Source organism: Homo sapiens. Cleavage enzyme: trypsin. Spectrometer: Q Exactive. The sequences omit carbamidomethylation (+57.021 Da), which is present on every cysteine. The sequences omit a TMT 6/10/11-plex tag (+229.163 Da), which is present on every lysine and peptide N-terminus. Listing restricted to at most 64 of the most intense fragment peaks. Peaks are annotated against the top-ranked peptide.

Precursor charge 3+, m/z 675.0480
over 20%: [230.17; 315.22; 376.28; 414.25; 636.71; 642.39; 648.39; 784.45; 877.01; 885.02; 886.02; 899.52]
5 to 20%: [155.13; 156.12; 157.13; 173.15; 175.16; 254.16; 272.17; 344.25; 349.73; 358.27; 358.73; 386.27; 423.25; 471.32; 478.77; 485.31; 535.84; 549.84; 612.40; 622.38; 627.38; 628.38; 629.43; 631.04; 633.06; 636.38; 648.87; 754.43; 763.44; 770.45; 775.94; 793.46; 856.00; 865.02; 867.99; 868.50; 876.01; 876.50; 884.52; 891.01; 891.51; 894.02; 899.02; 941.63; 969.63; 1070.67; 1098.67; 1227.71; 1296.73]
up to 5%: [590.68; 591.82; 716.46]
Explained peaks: {"230.17": "cleaved tag", "315.22": "y(3)(2+)", "349.73": "y(4)-98(2+)", "376.28": "y(1)", "386.27": "b(1)", "414.25": "y(5)-98(2+)", "478.77": "y(6)-98(2+)", "485.31": "b(4)(2+)", "549.84": "b(5)(2+)", "591.82": "y(8)-98(2+)", "612.40": "y(3)-17", "629.43": "y(3)", "642.39": "prec-98(3+)", "648.87": "b(7)-98(2+)", "770.45": "y(9)-98(2+)", "941.63": "a(4)", "969.63": "b(4)", "1070.67": "a(5)", "1098.67": "b(5)", "1227.71": "b(6)", "1296.73": "b(7)-98"}
First choice: RKPEEES[Phospho]PRK
Estimated probability: 99%
Matched intensity: 41%
Bond coverage: 6 of 9
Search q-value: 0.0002
Protein: Nuclear autoantigenic sperm protein (NASP, P49321)
Position in protein: 720-729
Species: Homo sapiens
Neutral mass: 2022.122 Da
Order taken from the database: K2-E4, P8-R9